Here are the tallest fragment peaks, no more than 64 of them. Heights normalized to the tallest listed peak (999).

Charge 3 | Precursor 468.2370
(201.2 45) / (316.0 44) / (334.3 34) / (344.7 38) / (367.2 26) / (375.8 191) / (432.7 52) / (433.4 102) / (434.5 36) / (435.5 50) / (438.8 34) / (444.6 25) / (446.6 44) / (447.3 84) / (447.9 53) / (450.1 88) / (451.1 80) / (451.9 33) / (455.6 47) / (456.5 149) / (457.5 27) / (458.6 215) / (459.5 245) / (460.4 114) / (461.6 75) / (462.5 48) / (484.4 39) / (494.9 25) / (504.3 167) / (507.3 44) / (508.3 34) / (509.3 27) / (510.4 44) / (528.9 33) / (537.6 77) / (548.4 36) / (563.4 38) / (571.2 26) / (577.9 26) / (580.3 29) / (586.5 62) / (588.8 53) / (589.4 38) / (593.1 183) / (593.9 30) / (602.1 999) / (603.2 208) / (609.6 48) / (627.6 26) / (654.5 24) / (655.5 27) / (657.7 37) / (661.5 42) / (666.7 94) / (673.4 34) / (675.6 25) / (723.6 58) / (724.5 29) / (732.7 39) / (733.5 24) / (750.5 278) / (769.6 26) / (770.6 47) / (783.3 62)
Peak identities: 548.4 = y4, 661.5 = y5 +I, 602.1 = y10++, 666.7 = y11++ +E, 201.2 = b2 +AE, 593.1 = y10-H2O++
Top hit: AEEQNVAIYTHK
Chance of being right: 99%
Other possibilities: -
Mods: none | Formula: C61H95N17O21 | Theoretical neutral mass: 1401.6888 Da | Share of listed intensity explained: 27% | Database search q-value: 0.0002 | Neutral mass: 1401.689 Da

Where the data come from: Sampled organism(s): Selaginella moellendorffii. Co-fractionation mass spectrometry of a native protein extract from the spike moss Selaginella moellendorffii to discover conserved protein complexes. One extract from green tissue was separated by size exclusion chromatography and by a triple-column ion exchange series, and each fraction was analysed by LC-MS/MS. For digestion, trypsin was used. Note that the instrument was Orbitrap Fusion Lumos. Fragment m/z values are accurate only to about 0.5.